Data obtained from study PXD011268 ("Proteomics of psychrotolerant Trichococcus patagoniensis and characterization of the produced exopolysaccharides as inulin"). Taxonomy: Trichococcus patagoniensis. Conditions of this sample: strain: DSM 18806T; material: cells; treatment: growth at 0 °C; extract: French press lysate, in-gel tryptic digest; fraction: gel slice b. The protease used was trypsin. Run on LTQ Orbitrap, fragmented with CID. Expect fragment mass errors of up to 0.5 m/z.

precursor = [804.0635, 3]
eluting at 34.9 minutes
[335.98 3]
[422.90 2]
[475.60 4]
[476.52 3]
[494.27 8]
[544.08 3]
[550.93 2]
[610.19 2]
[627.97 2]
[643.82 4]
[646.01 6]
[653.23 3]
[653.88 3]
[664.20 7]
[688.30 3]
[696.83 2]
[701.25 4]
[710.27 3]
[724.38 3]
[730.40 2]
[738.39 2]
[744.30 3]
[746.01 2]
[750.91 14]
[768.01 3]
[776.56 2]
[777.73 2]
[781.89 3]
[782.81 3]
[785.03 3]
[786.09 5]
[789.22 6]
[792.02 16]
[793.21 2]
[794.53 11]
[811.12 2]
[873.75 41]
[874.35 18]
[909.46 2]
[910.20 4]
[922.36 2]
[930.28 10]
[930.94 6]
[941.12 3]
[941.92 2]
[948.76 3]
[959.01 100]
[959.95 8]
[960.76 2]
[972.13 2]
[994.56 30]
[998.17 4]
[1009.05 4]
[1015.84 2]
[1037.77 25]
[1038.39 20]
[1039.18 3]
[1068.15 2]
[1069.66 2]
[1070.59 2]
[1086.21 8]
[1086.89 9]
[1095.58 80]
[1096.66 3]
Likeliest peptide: GYDSAGIFVVDAENQGHVFKEK
Estimated probability: 0.99
Other contenders: -
Modified residues: none
Formula: C108H160N28O35
Backbone bonds with an ion: 8 of 21
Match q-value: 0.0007
Organism: Trichococcus patagoniensis
Ions assigned: 335.98: b3, 643.82: y11^2+, 664.20: b7, 701.25: y12^2+, 750.91: y13^2+, 873.75: y15^2+, 930.28: b18^2+ or y16^2+, 959.01: y17^2+, 994.56: y18^2+, 1037.77: y19^2+, 1095.58: y20^2+